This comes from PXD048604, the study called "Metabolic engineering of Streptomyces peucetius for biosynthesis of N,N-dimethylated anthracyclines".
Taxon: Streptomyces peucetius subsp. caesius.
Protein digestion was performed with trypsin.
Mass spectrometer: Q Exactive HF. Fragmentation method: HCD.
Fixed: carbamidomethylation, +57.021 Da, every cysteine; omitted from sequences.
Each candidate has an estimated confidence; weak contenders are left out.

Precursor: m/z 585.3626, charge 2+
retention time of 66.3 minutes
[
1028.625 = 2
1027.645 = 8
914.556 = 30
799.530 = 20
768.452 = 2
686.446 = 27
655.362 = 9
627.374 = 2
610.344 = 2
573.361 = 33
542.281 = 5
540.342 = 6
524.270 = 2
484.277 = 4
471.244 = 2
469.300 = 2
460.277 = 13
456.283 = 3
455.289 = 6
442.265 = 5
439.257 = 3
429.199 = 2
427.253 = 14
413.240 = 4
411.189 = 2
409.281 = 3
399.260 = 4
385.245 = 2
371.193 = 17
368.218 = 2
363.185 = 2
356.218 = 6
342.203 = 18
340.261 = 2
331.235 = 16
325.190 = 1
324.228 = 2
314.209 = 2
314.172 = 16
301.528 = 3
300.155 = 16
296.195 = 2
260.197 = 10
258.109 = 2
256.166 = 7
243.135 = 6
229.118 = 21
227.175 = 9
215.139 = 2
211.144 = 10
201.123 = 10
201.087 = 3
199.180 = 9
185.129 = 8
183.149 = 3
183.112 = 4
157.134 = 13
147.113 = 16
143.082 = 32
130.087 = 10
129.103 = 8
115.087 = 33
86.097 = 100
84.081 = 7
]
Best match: AALDLILEAIK
Estimated confidence: moderate
Next best: AALDLIIEAIK (very weak)
These differ only by I and L, which have the same mass.
Precursor neutral mass: 1168.711 Da
Peak annotations (top candidate): 86.097: immonium L/I, 115.087: a2, 573.361: y5, 143.082: b2, 914.556: y8, 686.446: y6, 229.118: internal-LD, 799.530: y7, 342.203: internal-LDL, 371.193: b4, 314.172: internal-LEA, 147.113: y1, 300.155: internal-ALD, 331.235: y3, 427.253: internal-ILEA, 460.277: y4, 157.134: internal-AL-CO, 130.087: y1-NH3, 201.123: internal-LD-CO, 260.197: y2, 227.175: internal-LI, 199.180: internal-LI-CO, 1027.645: y9, 129.103: y1-H2O, 185.129: internal-AL, 256.166: b3, 84.081: immonium K-NH3, 356.218: internal-ILE, 455.289: internal-LDLI, 243.135: internal-LE, 442.265: y4-H2O, 413.240: internal-ALDL, 484.277: b5, 456.283: a5, 201.087: internal-EA, 469.300: internal-LILE, 314.209: y3-NH3, 340.261: internal-LIL, 215.139: internal-LE-CO